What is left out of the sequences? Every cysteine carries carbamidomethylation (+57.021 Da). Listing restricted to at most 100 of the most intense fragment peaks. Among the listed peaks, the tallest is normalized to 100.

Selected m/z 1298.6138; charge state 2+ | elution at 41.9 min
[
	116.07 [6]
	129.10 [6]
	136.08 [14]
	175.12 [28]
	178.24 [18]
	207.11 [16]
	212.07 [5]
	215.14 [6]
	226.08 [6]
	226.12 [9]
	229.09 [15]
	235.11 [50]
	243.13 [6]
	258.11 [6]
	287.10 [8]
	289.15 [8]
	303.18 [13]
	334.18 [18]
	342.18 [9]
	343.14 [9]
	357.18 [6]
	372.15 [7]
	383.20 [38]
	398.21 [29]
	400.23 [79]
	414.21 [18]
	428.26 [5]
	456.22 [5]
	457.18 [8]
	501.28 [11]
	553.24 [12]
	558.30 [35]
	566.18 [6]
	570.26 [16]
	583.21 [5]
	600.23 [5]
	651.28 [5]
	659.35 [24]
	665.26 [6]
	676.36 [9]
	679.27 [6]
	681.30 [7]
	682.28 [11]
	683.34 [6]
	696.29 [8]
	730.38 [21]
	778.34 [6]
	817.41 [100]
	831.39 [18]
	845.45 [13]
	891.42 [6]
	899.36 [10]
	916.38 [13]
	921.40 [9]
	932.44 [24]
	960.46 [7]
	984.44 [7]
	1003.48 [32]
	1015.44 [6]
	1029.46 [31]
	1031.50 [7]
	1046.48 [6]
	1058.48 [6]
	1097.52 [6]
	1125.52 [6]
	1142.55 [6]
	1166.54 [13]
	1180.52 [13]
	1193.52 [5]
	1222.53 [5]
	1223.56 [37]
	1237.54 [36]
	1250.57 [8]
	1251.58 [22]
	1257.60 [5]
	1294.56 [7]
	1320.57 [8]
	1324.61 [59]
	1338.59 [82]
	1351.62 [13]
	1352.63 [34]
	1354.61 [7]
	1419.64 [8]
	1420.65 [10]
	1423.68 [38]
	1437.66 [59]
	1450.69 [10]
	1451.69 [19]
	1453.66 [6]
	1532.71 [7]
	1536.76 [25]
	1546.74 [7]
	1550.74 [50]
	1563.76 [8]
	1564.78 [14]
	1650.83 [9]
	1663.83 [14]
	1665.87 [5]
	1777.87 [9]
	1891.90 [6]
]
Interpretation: no confident match

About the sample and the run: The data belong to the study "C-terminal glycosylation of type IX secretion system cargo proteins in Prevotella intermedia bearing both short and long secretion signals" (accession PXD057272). Sample origin: Prevotella intermedia ATCC 25611 = DSM 20706. The sample: strain: ATCC 25611; medium: brain-heart infusion and tryptic soy broth with hemin, vitamin K and cysteine; time: 24 h growth. The sample was digested using trypsin. Acquired on Orbitrap Fusion Lumos.